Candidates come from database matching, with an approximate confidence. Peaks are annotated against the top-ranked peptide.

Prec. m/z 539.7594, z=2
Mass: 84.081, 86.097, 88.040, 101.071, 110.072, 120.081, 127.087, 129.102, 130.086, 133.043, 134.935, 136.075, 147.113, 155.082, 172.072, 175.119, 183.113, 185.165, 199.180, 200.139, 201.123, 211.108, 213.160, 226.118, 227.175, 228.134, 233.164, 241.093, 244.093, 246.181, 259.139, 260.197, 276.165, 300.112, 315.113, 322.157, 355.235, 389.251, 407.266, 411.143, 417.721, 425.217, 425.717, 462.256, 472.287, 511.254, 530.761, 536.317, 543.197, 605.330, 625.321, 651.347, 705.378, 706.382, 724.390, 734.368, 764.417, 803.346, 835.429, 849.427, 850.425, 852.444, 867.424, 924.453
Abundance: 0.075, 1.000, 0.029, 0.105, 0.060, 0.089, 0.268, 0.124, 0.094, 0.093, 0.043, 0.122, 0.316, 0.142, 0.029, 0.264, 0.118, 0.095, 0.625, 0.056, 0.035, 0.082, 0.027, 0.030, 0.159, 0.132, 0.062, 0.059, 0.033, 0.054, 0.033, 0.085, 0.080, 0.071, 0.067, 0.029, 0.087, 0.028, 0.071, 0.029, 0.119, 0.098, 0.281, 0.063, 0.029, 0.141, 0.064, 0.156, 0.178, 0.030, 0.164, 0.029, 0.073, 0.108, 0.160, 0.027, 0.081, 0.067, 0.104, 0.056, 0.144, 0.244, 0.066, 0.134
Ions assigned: 175.119 -> y(1) +R; 276.165 -> y(2) +T; 389.251 -> y(3) +L; 536.317 -> y(4) +F; 651.347 -> y(5) +D; 300.112 -> b(2) +C(pyrocam)R; 543.197 -> b(4) +QD; 803.346 -> b(6) +FL; 259.139 -> y(2)-NH3; 411.143 -> b(3)-NH3; 530.761 -> prec-H2O²⁺; 86.097 -> L/I immonium; 88.040 -> D immonium; 101.071 -> Q immonium; 120.081 -> F immonium
Call: C(pyrocam)RQDFLTR
Confidence in the match: medium, 75%
Other contenders: anything else (very low, 25%)
Measured neutral mass: 1077.504 Da

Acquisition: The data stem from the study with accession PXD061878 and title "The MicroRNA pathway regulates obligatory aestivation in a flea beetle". Organism(s): Psylliodes chrysocephalus. The sample: material: whole body, adult females (pool of 4). Protein digestion was performed with trypsin. Instrument: Q Exactive, HCD.